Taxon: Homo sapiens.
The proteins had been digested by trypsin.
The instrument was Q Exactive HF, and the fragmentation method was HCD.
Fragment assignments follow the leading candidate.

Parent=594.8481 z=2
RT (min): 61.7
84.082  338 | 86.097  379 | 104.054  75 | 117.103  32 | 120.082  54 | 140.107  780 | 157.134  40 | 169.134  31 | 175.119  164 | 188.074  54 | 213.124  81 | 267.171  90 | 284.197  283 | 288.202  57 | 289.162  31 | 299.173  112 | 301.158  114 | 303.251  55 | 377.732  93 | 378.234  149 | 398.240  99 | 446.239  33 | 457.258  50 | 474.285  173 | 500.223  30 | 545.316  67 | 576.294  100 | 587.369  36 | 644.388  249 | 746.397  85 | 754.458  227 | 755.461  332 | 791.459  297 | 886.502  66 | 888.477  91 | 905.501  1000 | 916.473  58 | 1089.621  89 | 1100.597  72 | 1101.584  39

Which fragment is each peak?
175.12: y1 +R
288.20: y2 +L
474.29: y3 +W
587.37: y4 +I
644.39: y5 +G
791.46: y6 +F
905.50: y7 +N
1089.62: y8 +K(prop)
284.20: b2 +VK(prop)
398.24: b3 +N
457.26: y3-17
888.48: y7-17
267.17: b2-17
299.17: internal-K(prop)N
446.24: internal-K(prop)NF
86.10: imm(L/I)
120.08: imm(F)

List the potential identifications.
VK(prop)NFGIWLR, good